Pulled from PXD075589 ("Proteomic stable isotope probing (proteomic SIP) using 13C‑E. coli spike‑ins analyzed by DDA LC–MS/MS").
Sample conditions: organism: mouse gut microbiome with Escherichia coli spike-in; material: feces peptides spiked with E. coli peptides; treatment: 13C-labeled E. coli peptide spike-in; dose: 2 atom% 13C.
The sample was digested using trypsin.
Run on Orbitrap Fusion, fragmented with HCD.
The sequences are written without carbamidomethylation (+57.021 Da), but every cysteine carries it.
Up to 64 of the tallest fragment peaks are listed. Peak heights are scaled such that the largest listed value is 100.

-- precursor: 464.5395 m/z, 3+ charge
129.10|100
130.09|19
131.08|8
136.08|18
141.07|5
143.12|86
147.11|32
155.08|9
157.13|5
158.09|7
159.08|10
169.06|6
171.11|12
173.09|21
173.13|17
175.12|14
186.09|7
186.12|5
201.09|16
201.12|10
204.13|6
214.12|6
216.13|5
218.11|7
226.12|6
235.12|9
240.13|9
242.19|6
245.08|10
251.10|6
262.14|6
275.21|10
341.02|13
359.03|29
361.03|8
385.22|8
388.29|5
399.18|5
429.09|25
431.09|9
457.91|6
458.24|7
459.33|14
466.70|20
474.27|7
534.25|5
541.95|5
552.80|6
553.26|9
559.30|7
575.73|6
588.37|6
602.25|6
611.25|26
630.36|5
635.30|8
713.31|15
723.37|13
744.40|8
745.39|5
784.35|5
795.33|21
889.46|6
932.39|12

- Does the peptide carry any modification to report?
  Nope.

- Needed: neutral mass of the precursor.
  Evaluating 3 × (m/z − 1.00728) gives 1390.597 Da.

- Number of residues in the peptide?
  It has 13 residues.

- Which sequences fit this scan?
    GIASMHCSANTDK, 99%

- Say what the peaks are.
  129.10  y1-H2O
130.09  y1-NH3
143.12  a2
147.11  y1
171.11  b2
173.09  y3-H2O++
262.14  y2
466.70  y8++
575.73  y10++
602.25  y11-H2O++
611.25  y11++
635.30  y6
795.33  y7
932.39  y8

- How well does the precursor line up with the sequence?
  Against the calculated m/z of 464.5396, the error is -0.2 ppm.

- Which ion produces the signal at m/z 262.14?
  The annotation at m/z 262.14 is y2, which stands for the last 2 residues (DK), charge 1+.